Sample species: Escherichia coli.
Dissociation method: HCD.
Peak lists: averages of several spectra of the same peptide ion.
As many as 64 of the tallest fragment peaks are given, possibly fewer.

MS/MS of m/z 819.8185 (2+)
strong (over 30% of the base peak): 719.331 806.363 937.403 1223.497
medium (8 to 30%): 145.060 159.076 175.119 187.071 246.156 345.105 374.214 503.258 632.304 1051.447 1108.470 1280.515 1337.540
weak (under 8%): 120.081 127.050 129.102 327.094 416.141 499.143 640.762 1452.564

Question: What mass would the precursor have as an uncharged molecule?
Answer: 1637.622 Da; that is (m/z − 1.00728) times 2.

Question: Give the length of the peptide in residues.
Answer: 16 residues.

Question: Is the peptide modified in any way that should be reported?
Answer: Yes, it bears deamidation on N3 and deamidation on N6.

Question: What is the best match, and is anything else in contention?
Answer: DAN(deam)GGN(deam)GNMSSEEQAR (firm, 99%)

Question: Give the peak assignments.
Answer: 159.08 a2 | 175.12 y1 | 187.07 b2 | 246.16 y2 | 345.11 int(N(deam)GGN(deam)) | 374.21 y3 | 416.14 b5 | 503.26 y4 | 632.30 y5 | 640.76 y12 2+ | 719.33 y6 | 806.36 y7 | 937.40 y8 | 1051.45 y9 | 1108.47 y10 | 1223.50 y11 | 1280.52 y12 | 1337.54 y13 | 1452.56 y14

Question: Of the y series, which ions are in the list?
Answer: y1, y2, y3, y4, y5, y6, y7, y8, y9, y10, y11, y12, y13 and y14.

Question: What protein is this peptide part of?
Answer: Peptidoglycan-associated lipoprotein (pal, P0A912), residues 44 to 59.

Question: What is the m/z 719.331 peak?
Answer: m/z 719.331 is identified as y6, representing the last 6 residues (SEEQAR), charge 1+.

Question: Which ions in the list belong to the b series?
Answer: b2 and b5.